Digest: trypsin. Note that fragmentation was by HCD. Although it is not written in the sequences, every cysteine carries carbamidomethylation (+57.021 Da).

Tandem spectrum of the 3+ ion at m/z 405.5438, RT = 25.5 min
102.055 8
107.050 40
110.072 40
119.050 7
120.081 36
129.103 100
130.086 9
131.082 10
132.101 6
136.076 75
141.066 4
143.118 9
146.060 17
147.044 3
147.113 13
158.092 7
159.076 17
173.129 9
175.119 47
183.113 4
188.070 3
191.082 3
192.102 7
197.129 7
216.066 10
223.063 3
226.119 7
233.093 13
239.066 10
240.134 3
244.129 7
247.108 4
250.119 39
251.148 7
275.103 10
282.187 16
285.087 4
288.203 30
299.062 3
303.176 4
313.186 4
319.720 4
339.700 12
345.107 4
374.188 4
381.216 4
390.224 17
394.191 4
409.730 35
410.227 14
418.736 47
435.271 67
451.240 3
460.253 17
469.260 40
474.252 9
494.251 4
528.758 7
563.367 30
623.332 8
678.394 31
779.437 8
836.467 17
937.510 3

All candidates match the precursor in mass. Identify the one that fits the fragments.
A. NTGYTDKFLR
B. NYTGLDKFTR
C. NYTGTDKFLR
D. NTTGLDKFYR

The answer is C, NYTGTDKFLR. Matched b and y ions stand at 9 for A, 7 for B, 13 for C and 1 for D.

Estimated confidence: almost certain, 99%
Interpreted peaks:
175.119  y1
288.203  y2
435.271  y3
563.367  y4
282.187  y4 2+
678.394  y5
339.700  y5 2+
779.437  y6
390.224  y6 2+
836.467  y7
418.736  y7 2+
937.510  y8
469.260  y8 2+
158.092  y1-NH3
381.216  y6-H2O 2+
409.730  y7-H2O 2+
460.253  y8-H2O 2+
250.119  a2
131.082  internal-TG-CO
141.066  internal-TG-H2O
159.076  internal-TG
244.129  internal-DK
120.081  Imm-F
136.076  Imm-Y